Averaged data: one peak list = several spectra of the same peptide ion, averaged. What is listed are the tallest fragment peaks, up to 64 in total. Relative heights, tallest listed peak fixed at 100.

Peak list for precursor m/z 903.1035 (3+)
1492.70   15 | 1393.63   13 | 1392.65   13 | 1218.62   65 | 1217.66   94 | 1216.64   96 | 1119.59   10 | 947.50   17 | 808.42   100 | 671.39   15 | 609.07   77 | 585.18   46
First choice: HSTTPNGIPDDQEVPTAFEKPDVGR
Assignment confidence: 0.90
Lower-ranked matches: none in contention
Molecular formula: C116H179N33O42; Monoisotopic mass: 2706.2885 Da; Intensity explained: 64%; Backbone bonds with an ion: 6 of 24; Protein match: Sodium/glutamate symporter (gltS, P0AER8); Protein's organism: Escherichia coli; Residues whose order the peaks leave open: H1-I8, P9-E13, T16-A17, F18-E19, K20-R25
Fragment matches:
1492.70   15 n/a | 1393.63   13 b13 isotope | 1392.65   13 b13 | 1218.62   65 n/a | 1217.66   94 y11 isotope | 1216.64   96 y11 | 1119.59   10 y10 | 947.50   17 y8 | 808.42   100 b8 | 671.39   15 y6 | 609.07   77 n/a | 585.18   46 n/a

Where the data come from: Sample: Escherichia coli. Fragmentation by HCD.